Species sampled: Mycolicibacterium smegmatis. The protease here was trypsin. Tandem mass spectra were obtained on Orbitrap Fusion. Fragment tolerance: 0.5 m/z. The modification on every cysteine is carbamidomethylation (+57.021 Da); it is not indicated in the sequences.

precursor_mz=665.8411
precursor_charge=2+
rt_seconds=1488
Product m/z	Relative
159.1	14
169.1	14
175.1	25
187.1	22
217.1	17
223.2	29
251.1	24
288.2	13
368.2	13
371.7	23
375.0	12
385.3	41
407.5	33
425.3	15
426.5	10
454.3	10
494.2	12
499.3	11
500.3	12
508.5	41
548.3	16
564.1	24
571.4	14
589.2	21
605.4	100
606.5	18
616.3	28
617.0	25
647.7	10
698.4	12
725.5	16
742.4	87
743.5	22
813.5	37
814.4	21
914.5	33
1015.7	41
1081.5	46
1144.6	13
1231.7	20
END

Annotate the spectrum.
y1 +R at 175.1, y3 +PI at 385.3, y4 +Y at 548.3, y5 +G at 605.4, y6 +H at 742.4, y6 2+ at 371.7, y7 +A at 813.5, y7 2+ at 407.5, y8 +T at 914.5, y9 +T at 1015.7, y9 2+ at 508.5, y10 +E at 1144.6, y11 +S at 1231.7, y11 2+ at 616.3, b2 +VS at 187.1, b6 at 589.2, y3-NH3 at 368.2, y6-NH3 at 725.5, y9-H2O 2+ at 499.3, b2-H2O at 169.1, b5-H2O at 500.3, b6-H2O at 571.4, a2 at 159.1, a7 at 698.4, y2 or a3 at 288.2, y5 isotope at 606.5, y6 isotope at 743.5, y7 isotope at 814.4

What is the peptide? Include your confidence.
VSETTAHGYPIR [very high, 99%]

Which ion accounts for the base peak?
At m/z 605.4 the ion is y5, which denotes the last 5 residues (GYPIR), charge 1+.

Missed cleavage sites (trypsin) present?
None were missed.

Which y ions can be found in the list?
y1, y3, y4, y5, y6, y7, y8, y9, y10 and y11.